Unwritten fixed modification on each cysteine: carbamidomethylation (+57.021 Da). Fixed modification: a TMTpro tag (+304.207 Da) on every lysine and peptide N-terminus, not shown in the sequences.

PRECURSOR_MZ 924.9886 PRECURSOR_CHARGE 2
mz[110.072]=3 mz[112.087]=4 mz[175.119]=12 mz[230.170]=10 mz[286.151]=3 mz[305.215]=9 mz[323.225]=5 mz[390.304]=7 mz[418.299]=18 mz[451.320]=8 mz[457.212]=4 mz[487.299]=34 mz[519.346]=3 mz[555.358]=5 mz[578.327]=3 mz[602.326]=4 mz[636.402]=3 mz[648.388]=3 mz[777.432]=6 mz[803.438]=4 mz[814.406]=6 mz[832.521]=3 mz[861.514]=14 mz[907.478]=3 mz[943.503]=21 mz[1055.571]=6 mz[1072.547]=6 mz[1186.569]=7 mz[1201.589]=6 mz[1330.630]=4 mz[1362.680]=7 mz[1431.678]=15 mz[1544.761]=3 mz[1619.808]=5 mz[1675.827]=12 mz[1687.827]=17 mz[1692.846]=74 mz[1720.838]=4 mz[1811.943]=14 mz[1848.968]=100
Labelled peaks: immonium R-17 112.087; y1 175.119; y2-17 286.151; intact tag 305.215; a1 390.304; b1 418.299; int PMLD 457.212; y4 487.299; b2 519.346; y5 602.326; b3 648.388; b4 777.432; y8 943.503; y9 1072.547; y10 1201.589; y11 1330.630; b9 1362.680; y12 1431.678; precursor 1848.968
Hits:
  LTEEEPMLDLAQR | firm
Mass error: +0.2 ppm; Protein: 28S ribosomal protein S34, mitochondrial (MRPS34, A0A9F2QWF2); Position in protein: 184-196; Species: Python bivittatus

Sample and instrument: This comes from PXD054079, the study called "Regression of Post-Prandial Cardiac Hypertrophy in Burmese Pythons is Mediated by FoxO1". Origin (species): Python bivittatus. Sample details: material: heart ventricle tissue; mixed: pooled feeding timepoints (TMT multiplex). Protein cleavage by trypsin. What were the spectra measured on? Q Exactive HF-X. Multiply charged fragments may be listed at their singly charged m/z, since the data were charge-deconvoluted.